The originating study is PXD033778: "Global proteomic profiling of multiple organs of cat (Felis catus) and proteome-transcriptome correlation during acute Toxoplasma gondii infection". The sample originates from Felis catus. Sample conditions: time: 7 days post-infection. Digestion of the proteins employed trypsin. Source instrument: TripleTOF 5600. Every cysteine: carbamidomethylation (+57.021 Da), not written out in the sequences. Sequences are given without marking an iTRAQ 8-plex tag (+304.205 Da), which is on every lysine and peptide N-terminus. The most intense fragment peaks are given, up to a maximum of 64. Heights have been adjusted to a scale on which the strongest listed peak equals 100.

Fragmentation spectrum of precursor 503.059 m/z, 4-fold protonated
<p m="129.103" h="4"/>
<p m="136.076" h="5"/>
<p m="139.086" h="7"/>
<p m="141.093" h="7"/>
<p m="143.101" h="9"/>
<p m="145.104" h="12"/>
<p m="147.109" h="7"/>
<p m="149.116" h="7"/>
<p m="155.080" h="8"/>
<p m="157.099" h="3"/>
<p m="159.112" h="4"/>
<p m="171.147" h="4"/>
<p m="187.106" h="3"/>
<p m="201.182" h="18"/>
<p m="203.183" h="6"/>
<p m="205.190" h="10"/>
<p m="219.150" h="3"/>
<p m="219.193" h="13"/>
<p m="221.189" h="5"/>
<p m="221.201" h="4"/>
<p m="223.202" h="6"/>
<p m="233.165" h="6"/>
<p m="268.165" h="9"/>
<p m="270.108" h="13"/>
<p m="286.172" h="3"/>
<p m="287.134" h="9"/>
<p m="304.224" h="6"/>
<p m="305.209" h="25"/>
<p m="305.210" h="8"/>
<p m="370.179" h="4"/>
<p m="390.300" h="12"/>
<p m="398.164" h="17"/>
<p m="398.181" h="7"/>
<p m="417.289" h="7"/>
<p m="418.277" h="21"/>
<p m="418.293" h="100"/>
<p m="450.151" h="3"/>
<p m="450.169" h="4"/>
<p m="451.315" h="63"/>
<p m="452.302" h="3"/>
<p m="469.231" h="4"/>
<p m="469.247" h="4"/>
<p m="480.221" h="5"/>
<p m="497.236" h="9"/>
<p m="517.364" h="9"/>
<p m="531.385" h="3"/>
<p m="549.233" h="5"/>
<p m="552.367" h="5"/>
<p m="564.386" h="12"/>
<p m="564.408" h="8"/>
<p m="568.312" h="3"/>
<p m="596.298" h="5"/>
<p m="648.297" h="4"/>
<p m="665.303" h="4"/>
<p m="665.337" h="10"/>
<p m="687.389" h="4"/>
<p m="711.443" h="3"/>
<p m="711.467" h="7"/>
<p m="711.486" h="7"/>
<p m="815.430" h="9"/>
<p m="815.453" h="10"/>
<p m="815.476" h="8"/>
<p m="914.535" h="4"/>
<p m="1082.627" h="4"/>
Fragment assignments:
m/z 268.165: int(VVS-H2O)
m/z 270.108: int(PGD)
m/z 286.172: int(VVS)
m/z 305.210: intact tag
m/z 390.300: a1
m/z 398.164: int(PGDQ)
m/z 418.293: b1
m/z 451.315: y1
m/z 497.236: int(PGDQV)
m/z 564.408: y2
m/z 596.298: int(PGDQVV)
m/z 687.389: b4
m/z 711.467: y3
m/z 815.453: b5
m/z 914.535: b6
m/z 1082.627: b8-H2O
Sequence: IPGDQVVSVVFIK, confident, 99%
Matched intensity: 45%
Protein match: Heparan sulfate proteoglycan 2 (HSPG2, A0ABI8AJX6)
Neutral mass: 2008.207 Da
Order taken from the database: P2-D4, V7-V10